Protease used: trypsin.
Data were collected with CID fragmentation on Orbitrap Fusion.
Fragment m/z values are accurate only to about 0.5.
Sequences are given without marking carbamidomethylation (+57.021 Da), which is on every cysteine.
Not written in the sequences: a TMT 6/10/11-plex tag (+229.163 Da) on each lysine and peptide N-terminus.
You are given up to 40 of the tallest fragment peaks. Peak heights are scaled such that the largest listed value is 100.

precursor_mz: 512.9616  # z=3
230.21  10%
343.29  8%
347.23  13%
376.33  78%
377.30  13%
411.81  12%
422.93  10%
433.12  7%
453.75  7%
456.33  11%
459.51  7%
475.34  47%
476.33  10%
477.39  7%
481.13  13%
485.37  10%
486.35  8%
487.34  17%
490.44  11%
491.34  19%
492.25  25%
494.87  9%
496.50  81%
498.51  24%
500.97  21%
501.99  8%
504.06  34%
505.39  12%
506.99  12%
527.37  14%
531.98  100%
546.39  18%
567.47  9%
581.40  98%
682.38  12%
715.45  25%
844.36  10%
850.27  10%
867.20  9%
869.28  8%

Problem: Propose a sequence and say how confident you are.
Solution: SSTPIEM[Oxidation]AVK
Reliability: 0.99

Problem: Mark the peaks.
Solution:
y4^2	347.23
y1	376.33
y1 M+1	377.30
y5^2	411.81
b6^2	422.93
y6-H2O^2	459.51
y2	475.34
y2 M+1	476.33
b3-H2O or b7-H2O^2	487.34
b7^2	496.50
b3	505.39
precursor-H2O^3	506.99
b8^2	531.98
y3	546.39
y8^2	567.47
b9^2	581.40
b5	715.45
b6	844.36